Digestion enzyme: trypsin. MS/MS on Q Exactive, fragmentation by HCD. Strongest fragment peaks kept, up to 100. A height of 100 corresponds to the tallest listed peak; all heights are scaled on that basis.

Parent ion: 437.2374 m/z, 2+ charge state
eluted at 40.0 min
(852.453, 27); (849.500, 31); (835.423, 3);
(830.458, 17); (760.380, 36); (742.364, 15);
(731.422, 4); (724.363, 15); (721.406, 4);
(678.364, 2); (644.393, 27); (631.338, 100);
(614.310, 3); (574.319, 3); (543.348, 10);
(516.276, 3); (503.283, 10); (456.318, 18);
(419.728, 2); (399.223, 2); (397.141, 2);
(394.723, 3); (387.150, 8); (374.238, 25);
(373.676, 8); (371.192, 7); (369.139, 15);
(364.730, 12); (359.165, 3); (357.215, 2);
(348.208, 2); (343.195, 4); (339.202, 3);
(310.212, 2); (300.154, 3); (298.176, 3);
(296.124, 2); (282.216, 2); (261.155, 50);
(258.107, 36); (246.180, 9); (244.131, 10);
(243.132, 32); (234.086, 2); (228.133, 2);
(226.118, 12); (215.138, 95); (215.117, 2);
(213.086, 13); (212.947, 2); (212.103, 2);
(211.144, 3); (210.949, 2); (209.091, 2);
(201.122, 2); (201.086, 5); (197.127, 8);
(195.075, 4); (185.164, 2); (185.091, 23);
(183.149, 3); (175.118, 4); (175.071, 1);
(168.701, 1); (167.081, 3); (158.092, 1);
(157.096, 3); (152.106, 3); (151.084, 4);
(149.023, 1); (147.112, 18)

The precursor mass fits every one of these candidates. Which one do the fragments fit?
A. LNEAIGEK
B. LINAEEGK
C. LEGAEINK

C - LEGAEINK. How many b and y ions match? 3 for A, 2 for B and 10 for C.

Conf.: 0.99
Peaks accounted for: y1 (147.112), y2 (261.155), y3 (374.238), y4 (503.283), y5 (574.319), y6 (631.338), y7 (760.380), b2 (243.132), b3 (300.154), b4 (371.192), y2-NH3 (244.131), y3-NH3 (357.215), y6-NH3 (614.310), y7-H2O (742.364), a2 (215.138), a4 (343.195), internal AE (201.086), internal IN (228.133), internal EGA (258.107), internal EGAE (387.150)